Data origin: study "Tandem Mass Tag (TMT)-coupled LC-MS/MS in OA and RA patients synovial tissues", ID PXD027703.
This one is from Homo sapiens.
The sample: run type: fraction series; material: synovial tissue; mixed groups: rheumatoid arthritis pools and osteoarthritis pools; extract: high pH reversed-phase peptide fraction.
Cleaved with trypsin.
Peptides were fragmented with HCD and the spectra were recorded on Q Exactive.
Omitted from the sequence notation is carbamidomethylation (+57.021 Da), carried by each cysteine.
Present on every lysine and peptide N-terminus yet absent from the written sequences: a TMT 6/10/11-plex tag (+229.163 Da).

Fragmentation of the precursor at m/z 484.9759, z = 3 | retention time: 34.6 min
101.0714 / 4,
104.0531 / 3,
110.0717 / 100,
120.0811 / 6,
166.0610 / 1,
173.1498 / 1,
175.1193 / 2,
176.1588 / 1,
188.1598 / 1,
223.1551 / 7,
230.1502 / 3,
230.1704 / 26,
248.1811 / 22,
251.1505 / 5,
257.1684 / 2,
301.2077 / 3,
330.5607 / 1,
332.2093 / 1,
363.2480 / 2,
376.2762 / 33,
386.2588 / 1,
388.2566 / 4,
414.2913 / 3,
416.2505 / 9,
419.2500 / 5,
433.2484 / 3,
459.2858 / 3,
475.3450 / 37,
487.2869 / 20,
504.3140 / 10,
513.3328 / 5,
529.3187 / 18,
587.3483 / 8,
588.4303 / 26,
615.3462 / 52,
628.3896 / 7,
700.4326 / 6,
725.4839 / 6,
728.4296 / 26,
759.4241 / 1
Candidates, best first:
#1 WAQIHLVK (prob. 99%)
Share of listed intensity explained: 79%
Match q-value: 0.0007
From protein: Lysosomal alpha-mannosidase (MAN2B1, O00754)
Position in protein: 675-682
Species: Homo sapiens
Order taken from the database: none
Fragment matches: 110.0717 imm(H) | 615.3462 b3 | 475.3450 y2 | 376.2762 y1 | 230.1704 intact tag | 588.4303 y3 | 728.4296 b4 | 487.2869 b2 | 416.2505 b1 | 587.3483 a3 | 223.1551 int IH-CO | 725.4839 y4 | 700.4326 a4 | 251.1505 int IH | 101.0714 imm(Q) | 388.2566 a1 | 433.2484 b5 2+ | 363.2480 y4 2+